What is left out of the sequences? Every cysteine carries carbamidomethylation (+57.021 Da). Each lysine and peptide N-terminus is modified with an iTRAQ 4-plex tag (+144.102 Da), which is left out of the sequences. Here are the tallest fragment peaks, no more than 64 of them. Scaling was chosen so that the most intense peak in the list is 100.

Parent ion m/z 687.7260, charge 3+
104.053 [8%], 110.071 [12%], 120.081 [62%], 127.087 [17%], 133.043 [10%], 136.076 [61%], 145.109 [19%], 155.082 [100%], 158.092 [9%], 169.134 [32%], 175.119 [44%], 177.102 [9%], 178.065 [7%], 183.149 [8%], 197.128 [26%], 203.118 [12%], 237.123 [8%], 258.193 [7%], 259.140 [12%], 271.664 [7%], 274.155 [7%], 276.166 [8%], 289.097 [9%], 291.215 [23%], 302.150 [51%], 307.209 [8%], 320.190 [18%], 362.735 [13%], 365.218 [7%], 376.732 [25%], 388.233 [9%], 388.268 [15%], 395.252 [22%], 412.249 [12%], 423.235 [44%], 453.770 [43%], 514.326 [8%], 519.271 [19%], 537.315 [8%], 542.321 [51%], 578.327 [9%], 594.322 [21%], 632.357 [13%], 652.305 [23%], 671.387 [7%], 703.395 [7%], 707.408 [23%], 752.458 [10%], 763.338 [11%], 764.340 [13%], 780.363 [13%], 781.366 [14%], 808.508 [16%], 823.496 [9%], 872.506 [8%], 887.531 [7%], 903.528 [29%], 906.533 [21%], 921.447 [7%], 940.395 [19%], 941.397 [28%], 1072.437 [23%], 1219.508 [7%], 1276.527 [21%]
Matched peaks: none
Match: no confident match

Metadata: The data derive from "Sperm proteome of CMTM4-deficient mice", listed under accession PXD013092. The sample originates from Mus musculus. The sample: material: sperm; itraq mix: Cmtm4 knockout and wild type. The protease here was trypsin. Source instrument: Q Exactive.